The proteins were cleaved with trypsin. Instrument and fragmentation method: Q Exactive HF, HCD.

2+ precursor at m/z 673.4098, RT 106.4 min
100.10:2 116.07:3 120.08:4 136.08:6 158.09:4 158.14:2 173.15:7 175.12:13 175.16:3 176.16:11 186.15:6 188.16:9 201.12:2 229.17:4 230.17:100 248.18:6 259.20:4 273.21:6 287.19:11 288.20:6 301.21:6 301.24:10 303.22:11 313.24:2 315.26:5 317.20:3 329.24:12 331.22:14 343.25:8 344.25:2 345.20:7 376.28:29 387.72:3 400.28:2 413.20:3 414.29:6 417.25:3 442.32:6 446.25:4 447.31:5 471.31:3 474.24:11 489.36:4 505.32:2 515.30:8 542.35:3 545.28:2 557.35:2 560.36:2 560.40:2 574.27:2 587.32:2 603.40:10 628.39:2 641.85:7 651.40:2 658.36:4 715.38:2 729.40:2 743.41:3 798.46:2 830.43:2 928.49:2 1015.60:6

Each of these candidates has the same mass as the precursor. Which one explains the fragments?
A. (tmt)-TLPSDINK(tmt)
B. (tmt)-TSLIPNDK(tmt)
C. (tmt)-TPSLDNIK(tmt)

C, that is, (tmt)-TPSLDNIK(tmt). b and y ions that find a matching peak: 6 for A, 3 for B and 8 for C.

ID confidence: 0.98
Peak annotations:
  230.17 intact tag
  303.22 a1
  331.22 b1
  376.28 y1
  400.28 a2
  413.20 internal-PSLD
  489.36 y2
  515.30 b3
  603.40 y3
  628.39 b4
  743.41 b5
  1015.60 y7